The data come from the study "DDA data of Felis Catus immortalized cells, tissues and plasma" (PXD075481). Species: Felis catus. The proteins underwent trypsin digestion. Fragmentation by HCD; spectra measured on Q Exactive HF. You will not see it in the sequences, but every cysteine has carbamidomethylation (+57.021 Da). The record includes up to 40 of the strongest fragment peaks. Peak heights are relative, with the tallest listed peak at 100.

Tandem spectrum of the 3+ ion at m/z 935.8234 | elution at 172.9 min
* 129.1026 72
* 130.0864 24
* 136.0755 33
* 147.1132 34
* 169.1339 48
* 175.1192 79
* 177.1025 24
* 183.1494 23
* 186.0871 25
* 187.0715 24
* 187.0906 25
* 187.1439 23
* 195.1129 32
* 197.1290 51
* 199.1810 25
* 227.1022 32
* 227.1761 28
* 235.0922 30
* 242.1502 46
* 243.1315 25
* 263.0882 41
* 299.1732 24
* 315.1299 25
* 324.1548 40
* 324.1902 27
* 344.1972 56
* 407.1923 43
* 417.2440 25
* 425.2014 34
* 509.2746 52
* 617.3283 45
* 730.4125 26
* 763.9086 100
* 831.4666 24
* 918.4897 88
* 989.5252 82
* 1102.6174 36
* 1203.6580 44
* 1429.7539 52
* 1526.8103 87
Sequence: MMFPVFLGEQVPPETLASTLAELER
Confidence: almost certain
Formula: C127H201N29O38S2
Theoretical neutral mass: 2804.4129 Da
Mass error: +12.6 ppm
Share of listed intensity explained: 67%
Backbone bonds with an ion: 12 of 24
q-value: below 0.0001
Observed mass: 2804.448 Da
Residues whose order the peaks leave open: F3-V11, P13-E14, A21-E22, L23-E24
Peak assignments: 763.9086 (y14++), 918.4897 (y8), 1526.8103 (y14), 989.5252 (y9), 175.1192 (y1), 344.1972 (int(FPV)), 1429.7539 (y13), 197.1290 (int(PV)), 169.1339 (int(PV-CO)), 617.3283 (y5), 1203.6580 (y11), 263.0882 (b2), 324.1548 (int(PPE)), 1102.6174 (y10), 425.2014 (int(PPET)), 227.1022 (int(PE)), 195.1129 (int(PP)), 235.0922 (a2), 730.4125 (y6), 315.1299 (int(GEQ)), 417.2440 (y3), 187.0715 (int(GE)), 831.4666 (y7)